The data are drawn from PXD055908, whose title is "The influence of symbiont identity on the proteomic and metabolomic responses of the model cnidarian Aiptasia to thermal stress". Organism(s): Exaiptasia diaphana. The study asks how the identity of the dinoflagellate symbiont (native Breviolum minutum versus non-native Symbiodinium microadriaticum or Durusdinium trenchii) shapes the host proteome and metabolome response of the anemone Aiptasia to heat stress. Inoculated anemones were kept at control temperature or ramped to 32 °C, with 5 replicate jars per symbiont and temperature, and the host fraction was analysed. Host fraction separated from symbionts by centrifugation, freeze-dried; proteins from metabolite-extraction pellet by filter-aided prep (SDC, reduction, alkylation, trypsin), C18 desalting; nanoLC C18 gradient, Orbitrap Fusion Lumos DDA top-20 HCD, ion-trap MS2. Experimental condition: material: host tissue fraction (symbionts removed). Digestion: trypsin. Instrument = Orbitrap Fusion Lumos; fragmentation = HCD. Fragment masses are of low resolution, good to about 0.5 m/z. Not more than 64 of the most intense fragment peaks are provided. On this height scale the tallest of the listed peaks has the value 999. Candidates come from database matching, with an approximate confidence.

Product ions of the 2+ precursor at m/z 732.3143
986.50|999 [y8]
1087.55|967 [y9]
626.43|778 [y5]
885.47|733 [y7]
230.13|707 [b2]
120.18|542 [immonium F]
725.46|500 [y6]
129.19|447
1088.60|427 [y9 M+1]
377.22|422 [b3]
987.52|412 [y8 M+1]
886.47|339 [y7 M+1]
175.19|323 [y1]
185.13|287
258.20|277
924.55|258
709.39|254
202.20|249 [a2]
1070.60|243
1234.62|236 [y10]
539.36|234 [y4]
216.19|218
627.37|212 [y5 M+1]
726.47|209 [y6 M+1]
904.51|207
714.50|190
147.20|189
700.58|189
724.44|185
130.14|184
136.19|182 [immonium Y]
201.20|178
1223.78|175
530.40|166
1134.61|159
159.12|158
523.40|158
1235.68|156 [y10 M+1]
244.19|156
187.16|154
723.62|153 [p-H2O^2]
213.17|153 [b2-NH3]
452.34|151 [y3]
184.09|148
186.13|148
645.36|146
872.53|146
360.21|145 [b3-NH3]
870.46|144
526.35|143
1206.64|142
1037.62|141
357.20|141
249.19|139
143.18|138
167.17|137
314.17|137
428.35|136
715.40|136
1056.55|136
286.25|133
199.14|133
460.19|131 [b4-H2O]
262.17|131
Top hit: NDFTTC(+57.02)VSSNYR
P(correct): 0.99
Modifications: carbamidomethylation on C6; Precursor mass error: -0.4 ppm